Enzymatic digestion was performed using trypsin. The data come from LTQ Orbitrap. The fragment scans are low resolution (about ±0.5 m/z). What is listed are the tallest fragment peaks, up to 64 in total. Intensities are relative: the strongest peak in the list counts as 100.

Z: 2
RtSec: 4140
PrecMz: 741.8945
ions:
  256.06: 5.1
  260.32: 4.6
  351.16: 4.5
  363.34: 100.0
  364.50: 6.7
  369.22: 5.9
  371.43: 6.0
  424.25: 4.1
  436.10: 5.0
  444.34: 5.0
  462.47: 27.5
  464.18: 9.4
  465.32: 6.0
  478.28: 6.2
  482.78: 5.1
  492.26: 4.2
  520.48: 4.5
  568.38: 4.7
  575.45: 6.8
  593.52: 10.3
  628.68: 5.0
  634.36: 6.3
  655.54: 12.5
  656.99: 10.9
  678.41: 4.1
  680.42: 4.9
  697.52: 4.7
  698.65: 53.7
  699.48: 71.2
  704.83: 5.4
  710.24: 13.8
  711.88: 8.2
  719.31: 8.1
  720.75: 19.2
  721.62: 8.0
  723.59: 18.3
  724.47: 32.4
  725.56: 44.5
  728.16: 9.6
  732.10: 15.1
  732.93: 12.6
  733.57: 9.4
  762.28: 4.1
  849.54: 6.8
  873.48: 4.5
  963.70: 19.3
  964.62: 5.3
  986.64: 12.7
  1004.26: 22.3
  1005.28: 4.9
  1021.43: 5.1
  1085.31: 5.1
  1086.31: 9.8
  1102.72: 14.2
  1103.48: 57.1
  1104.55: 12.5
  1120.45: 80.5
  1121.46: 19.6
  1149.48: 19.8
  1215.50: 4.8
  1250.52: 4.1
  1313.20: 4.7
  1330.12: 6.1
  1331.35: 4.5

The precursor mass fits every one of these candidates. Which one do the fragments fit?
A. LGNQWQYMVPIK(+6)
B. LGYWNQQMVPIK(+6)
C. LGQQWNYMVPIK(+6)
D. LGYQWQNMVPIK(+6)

B, LGYWNQQMVPIK(+6).

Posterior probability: 0.99
Fragment assignments:
* 363.34 = y3
* 1120.45 = b9
* 462.47 = y4
* 1149.48 = y9
* 1121.46 = b9 M+1
* 963.70 = y8
* 1102.72 = b9-H2O
* 656.99 = y10 2+
* 593.52 = y5
* 849.54 = y7
* 364.50 = y3 M+1
* 634.36 = b5
* 964.62 = y8 M+1
* 1021.43 = b8
* 444.34 = y4-H2O
* 873.48 = b7-NH3
* 520.48 = b4
* 492.26 = a4
* 762.28 = b6